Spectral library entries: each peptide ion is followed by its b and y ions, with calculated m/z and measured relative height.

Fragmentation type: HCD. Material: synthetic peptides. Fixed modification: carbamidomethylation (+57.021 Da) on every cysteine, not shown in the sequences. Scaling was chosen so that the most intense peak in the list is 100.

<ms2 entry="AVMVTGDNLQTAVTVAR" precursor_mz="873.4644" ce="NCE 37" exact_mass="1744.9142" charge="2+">
<mz>1444.775 1345.707 1244.659 1187.638 1072.611 958.568 845.484 717.425 616.378 545.341 446.272 345.224 302.153 246.156 175.119 171.113</mz>
<i>22 92 76 21 64 25 61 50 22 20 39 14 71 20 97 100</i>
<ann>"y14" "y13" "y12" "y11" "y10" "y9" "y8" "y7" "y6" "y5" "y4" "y3" "b3" "y2" "y1" "b2"</ann>
</ms2>

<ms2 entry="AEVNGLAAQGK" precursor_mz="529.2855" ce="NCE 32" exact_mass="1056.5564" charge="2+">
<mz>986.527 857.484 758.416 655.341 644.373 587.351 584.304 474.267 471.220 429.246 414.198 403.230 379.711 332.193 300.155 204.134 201.087 147.113</mz>
<i>1 39 70 1 49 12 1 49 2 2 2 26 1 16 10 16 100 2</i>
<ann>"y10" "y9" "y8" "b7" "y7" "y6" "b6" "y5" "b5" "y9^2+" "b4" "y4" "y8^2+" "y3" "b3" "y2" "b2" "y1"</ann>
</ms2>

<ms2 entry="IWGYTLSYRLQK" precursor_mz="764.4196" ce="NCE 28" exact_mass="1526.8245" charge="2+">
<mz>1414.748 1381.726 1253.668 1228.668 1171.647 1140.584 1008.584 907.536 821.419 794.452 734.387 707.878 707.420 691.367 627.338 621.303 614.838 586.327 544.357 520.255 504.795 388.255 357.192 300.171 275.171 147.113</mz>
<i>5 7 4 100 14 4 48 27 1 33 3 71 12 4 1 6 36 7 5 5 2 3 24 43 4 8</i>
<ann>"y11" "b11" "b10" "y10" "y9" "b9" "y8" "y7" "b7" "y6" "b6" "y11^2+" "y5" "b11^2+" "b10^2+" "b5" "y10^2+" "y9^2+" "y4" "b4" "y8^2+" "y3" "b3" "b2" "y2" "y1"</ann>
</ms2>

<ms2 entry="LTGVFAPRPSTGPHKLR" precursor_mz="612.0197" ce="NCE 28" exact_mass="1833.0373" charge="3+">
<mz>1127.621 992.564 860.984 810.460 808.479 781.949 773.928 732.415 658.881 623.362 589.334 518.297 371.229 354.219 325.708 288.203 272.160 215.139 175.119</mz>
<i>1 2 41 100 1 8 1 83 20 17 1 1 3 1 1 1 4 15 2</i>
<ann>"b11" "y9" "y16^2+" "y15^2+" "y7" "y14^2+" "b15^2+" "y13^2+" "y12^2+" "y11^2+" "b6" "b5" "b4" "y6^2+" "y5^2+" "y2" "b3" "b2" "y1"</ann>
</ms2>

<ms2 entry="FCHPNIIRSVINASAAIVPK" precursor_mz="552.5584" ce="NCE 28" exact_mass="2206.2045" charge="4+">
<mz>876.454 840.936 805.417 761.901 756.461 726.382 719.941 687.707 687.386 685.424 669.361 634.042 612.819 598.392 588.356 563.285 527.355 508.270 484.591 456.318 445.165 408.882 343.234 308.106 244.166 228.663 147.113</mz>
<i>20 6 14 48 10 100 3 9 12 37 58 2 33 49 7 9 48 7 25 22 24 3 22 9 87 3 13</i>
<ann>"b16^2+" "b15^2+" "b14^2+" "b13^2+" "y8" "b12^2+" "y14^2+" "b19^3+" "y19^3+" "y7" "b11^2+" "y18^3+" "b10^2+" "y6" "y17^3+" "b9^2+" "y5" "b13^3+" "b12^3+" "y4" "b3" "b10^3+" "y3" "b2" "y2" "y4^2+" "y1"</ann>
</ms2>

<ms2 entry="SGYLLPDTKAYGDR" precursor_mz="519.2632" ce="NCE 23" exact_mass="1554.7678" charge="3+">
<mz>1046.552 1022.490 925.437 810.410 746.372 734.875 709.363 706.364 631.345 624.833 581.268 568.291 534.292 523.779 511.749 510.231 463.222 421.208 405.709 355.185 347.167 308.124 290.146 255.619 175.119 145.061</mz>
<i>1 3 1 1 1 7 1 15 1 56 4 68 7 1 100 2 2 12 13 1 2 26 1 1 2 6</i>
<ann>"b10" "y9" "y8" "y7" "b7" "y13^2+" "y6" "y12^2+" "b6" "y11^2+" "y5" "y10^2+" "b5" "b10^2+" "y9^2+" "y4" "y8^2+" "b4" "y7^2+" "y6^2+" "y3" "b3" "y2" "y4^2+" "y1" "b2"</ann>
</ms2>